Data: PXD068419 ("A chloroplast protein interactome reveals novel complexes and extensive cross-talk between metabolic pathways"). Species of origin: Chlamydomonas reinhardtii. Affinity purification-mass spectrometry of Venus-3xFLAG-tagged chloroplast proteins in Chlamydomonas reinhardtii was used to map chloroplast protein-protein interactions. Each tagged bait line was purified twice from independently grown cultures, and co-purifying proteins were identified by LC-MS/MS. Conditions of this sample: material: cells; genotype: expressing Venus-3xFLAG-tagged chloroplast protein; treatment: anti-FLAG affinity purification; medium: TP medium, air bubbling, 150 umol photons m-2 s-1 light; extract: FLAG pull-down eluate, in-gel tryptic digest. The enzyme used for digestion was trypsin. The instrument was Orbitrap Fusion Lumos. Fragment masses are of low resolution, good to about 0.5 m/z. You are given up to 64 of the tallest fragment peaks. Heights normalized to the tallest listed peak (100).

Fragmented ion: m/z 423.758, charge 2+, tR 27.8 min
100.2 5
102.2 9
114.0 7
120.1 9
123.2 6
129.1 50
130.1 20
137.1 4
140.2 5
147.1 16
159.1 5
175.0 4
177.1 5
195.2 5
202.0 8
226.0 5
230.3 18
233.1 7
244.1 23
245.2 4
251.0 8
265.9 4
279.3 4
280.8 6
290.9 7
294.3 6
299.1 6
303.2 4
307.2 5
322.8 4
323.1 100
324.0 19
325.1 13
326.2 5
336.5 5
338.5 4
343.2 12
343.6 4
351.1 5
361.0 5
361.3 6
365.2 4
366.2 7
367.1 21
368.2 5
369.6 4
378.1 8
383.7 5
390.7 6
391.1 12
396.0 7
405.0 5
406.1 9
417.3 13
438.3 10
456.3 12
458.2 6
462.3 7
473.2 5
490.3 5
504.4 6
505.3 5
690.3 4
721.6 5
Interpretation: (ac)-ATKLFPK
P(correct): 98%
Explained intensity: 29%
Backbone bonds with an ion: 5 of 6
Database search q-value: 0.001
Protein's organism: Chlamydomonas reinhardtii
Measured neutral mass: 845.501 Da
Identified fragments:
y1-H2O: 129.1
y2: 244.1
y6++: 367.1
y1: 147.1
y3: 391.1
b4: 456.3
b3: 343.2
b4-H2O: 438.3
immonium F: 120.1
b1: 114.0
y4: 504.4